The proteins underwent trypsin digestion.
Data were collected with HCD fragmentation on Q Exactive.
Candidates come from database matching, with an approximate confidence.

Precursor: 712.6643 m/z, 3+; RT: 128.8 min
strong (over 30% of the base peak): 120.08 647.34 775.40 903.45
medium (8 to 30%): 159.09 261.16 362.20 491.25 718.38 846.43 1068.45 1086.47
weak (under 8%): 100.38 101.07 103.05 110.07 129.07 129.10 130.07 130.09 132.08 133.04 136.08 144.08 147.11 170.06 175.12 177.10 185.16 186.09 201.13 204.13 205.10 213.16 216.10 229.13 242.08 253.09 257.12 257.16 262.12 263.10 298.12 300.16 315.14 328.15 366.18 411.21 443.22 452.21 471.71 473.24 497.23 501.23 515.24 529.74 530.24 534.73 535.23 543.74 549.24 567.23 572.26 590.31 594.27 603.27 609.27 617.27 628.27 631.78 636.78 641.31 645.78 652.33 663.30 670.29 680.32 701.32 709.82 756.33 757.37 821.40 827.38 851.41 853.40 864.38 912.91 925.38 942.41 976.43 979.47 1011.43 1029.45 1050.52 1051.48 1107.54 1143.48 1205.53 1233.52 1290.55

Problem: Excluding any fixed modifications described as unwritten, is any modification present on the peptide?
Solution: Modifications to report: none.

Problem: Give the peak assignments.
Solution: 147.11 [y1 +K] | 204.13 [y2 +G] | 261.16 [y3 +G] | 362.20 [y4 +T] | 491.25 [y5 +E] | 590.31 [y6 +V] | 647.34 [y7 +G] | 718.38 [y8 +A] | 775.40 [y9 +G] | 846.43 [y10 +A] | 903.45 [y11 +G] | 1050.52 [y12 +F] | 1107.54 [y13 +G] | 315.14 [b2 +WQ] | 452.21 [b3 +H] | 567.23 [b4 +D] | 680.32 [b5 +L] | 827.38 [b6 +F] | 942.41 [b7 +D] | 471.71 [b7 2+] | 1029.45 [b8 +S] | 1086.47 [b9 +G] | 543.74 [b9 2+] | 1233.52 [b10 +F] | 617.27 [b10 2+] | 1290.55 [b11 +G] | 645.78 [b11 2+] | 709.82 [b13 2+ +AG] | 129.10 [y1-H2O] | 130.09 [y1-NH3] | 473.24 [y5-H2O] | 443.22 [y11-H2O 2+] | 298.12 [b2-NH3] | 663.30 [b5-NH3] | 925.38 [b7-NH3] | 1011.43 [b8-H2O] | 1068.45 [b9-H2O] | 534.73 [b9-H2O 2+] | 636.78 [b11-H2O 2+] | 129.07 [internal-GA] | 177.10 [internal-GF-CO] | 186.09 [internal-GAG] | 205.10 [internal-GF] | 216.10 [internal-TGG] | 253.09 [internal-HD] | 257.12 [internal-GAGA] | 262.12 [internal-GFG] | 263.10 [internal-FD] | 366.18 [internal-HDL] | 101.07 [imm(Q)] | 110.07 [imm(H)] | 120.08 [imm(F)] | 159.09 [imm(W)] | 535.23 [b9-H2O 2+ 13C]

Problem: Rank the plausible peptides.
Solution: WQHDLFDSGFGAGAGVETGGK, confident

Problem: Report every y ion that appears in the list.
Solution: y1, y2, y3, y4, y5, y6, y7, y8, y9, y10, y11, y12 and y13.

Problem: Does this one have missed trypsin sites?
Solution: Missed sites: 0.